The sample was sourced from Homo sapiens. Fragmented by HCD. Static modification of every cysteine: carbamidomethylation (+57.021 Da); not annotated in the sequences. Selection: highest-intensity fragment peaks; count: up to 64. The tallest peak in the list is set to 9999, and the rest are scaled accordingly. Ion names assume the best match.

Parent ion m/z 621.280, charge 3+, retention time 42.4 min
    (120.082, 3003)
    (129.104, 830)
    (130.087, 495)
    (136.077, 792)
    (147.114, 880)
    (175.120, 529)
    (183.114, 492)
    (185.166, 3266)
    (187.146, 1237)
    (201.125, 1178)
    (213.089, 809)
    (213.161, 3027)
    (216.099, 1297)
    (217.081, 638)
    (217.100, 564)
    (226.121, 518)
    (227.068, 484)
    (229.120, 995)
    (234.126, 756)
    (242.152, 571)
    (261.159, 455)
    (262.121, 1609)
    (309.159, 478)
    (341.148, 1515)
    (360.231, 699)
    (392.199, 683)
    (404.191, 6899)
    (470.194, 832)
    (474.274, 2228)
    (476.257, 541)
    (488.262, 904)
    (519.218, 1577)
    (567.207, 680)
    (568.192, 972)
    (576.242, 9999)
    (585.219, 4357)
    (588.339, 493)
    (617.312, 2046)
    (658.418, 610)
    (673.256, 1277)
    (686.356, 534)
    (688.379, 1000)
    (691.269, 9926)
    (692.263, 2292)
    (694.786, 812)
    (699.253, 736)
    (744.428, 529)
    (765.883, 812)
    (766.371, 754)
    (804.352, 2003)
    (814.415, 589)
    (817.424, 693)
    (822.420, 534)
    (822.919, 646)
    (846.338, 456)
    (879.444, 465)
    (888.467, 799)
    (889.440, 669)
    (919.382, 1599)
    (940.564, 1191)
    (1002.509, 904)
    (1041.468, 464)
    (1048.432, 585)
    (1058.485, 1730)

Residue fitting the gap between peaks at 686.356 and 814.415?
Observed 128.059, residue mass 128.059, matched to glutamine (Q).

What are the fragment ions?
404.191 y_4; 519.218 y_5 +D; 576.242 y_6 +G; 691.269 y_7 +D; 804.352 y_8 +L; 919.382 y_9 +D; 1048.432 y_10 +E; 694.786 y_13^2 +PDQ; 213.161 b_2 +LV; 360.231 b_3 +F; 474.274 b_4 +N; 686.356 b_6 +PD; 814.415 b_7 +Q; 1058.485 b_9 +ED; 673.256 y_7-18; 1041.468 b_9-17; 185.166 a_2; 201.125 int DL-28; 213.089 int PD; 229.120 int DL; 234.126 int FN-28; 262.121 int FN; 341.148 int PDQ; 470.194 int PDQE; 585.219 int PDQED; 120.082 imm(F)

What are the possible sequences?
LVFNPDQEDLDGDGRGD (90%)

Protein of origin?
Thrombospondin-2 (THBS2, P35442), residues 914 to 930.

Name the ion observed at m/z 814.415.
That's b_7 at m/z 814.415, in other words the first 7 residues (LVFNPDQ), charge 1+.

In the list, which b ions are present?
b2, b3, b4, b6, b7 and b9.